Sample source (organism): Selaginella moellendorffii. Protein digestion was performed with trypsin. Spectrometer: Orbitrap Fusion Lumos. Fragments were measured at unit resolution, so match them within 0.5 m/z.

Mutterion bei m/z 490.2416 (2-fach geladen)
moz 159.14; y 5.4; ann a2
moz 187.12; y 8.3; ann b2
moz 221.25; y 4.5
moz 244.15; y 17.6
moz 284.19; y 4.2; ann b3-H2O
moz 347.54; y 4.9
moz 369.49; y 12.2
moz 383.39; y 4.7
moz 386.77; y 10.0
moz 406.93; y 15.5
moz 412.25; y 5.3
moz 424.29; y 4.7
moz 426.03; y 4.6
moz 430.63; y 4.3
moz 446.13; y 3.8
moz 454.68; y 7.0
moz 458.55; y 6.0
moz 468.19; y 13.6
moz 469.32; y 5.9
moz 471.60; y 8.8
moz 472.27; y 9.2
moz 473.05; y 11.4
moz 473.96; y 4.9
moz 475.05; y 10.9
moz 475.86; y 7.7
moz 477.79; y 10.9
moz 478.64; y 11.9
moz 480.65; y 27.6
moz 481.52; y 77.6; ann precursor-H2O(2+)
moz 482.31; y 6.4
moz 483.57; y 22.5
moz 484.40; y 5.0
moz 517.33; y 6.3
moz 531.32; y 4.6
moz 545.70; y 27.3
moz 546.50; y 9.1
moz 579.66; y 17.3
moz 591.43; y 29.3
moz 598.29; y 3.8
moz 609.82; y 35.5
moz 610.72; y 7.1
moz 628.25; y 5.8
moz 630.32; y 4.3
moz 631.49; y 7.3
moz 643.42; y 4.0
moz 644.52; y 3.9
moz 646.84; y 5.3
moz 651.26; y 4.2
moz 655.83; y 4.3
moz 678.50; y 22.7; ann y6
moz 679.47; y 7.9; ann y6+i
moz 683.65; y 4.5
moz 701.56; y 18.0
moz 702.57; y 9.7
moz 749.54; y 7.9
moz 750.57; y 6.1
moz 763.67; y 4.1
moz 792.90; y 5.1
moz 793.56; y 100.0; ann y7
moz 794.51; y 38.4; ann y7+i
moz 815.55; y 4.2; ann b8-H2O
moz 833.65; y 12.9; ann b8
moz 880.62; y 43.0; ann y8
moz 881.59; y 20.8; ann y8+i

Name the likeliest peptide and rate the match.
VSDGETMIK
Certainty: probable

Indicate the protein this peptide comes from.
Glutaredoxin-dependent peroxiredoxin (SELMODRAFT_68725, D8R7Y2), residues 146 to 154 (shared; other genes: 1).

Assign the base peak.
The peak at m/z 793.56 is assigned to y7, which represents the last 7 residues (DGETMIK), charge 1+.

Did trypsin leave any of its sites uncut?
Zero missed sites.